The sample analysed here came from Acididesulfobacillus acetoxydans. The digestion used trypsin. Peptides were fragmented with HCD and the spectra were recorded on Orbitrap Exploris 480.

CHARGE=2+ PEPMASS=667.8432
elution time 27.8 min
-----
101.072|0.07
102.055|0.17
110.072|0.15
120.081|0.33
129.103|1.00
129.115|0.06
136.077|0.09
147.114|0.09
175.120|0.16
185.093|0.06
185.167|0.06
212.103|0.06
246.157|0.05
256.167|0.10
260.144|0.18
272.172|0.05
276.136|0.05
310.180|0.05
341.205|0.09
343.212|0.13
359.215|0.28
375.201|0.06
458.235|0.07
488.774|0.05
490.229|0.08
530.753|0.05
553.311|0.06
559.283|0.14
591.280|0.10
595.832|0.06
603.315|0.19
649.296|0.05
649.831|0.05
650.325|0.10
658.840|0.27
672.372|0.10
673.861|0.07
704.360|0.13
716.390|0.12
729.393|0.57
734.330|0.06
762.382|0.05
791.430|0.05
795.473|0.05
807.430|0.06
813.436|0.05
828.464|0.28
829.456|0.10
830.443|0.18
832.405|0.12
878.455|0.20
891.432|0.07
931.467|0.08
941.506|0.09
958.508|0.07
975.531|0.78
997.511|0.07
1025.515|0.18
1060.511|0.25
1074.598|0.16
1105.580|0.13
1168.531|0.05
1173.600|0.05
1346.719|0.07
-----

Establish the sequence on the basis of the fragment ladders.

Since the precursor at m/z 667.8432 has charge 2+, its neutral mass is 1333.672 Da.

The y series goes from the C-terminus, and its starting value is water plus a proton (19.018):
y1 175.120: +156.102 = R
y2 246.157: +71.037 = A
y3 375.201: +129.044 = E
y4 490.229: +115.028 = D
y5 603.315: +113.086 = L/I
y6 716.390: +113.075 = L/I
y7 830.443: +114.053 = N
y8 958.508: +128.065 = Q
y9 1105.580: +147.072 = F
Remaining mass between the last y ion and MH+: 229.10 = a gap, perhaps Q + T

From these steps alone: (229.10 Da)FQNLLDEAR. L = Leu or Ile.

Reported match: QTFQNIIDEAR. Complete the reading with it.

229.10: QT, 229.106 by calculation
Calculated mass 1333.663 Da; observed 1333.672 Da.

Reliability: high
Matched peaks:
120.081 imm. F
658.840 prec-H2O²⁺
603.315 y5
830.443 y7
102.055 imm. E
175.120 y1
1105.580 y9
716.390 y6
490.229 y4
958.508 y8
101.072 a1
212.103 b2-H2O
375.201 y3
129.115 imm. R
246.157 y2
Likely co-fragmented peptide: RYDDVLEFEKLSAEER, charge 3, m/z 667.00; its peaks: y5 591.280, b5 649.296, y6 704.360, b6 762.382, b7 891.432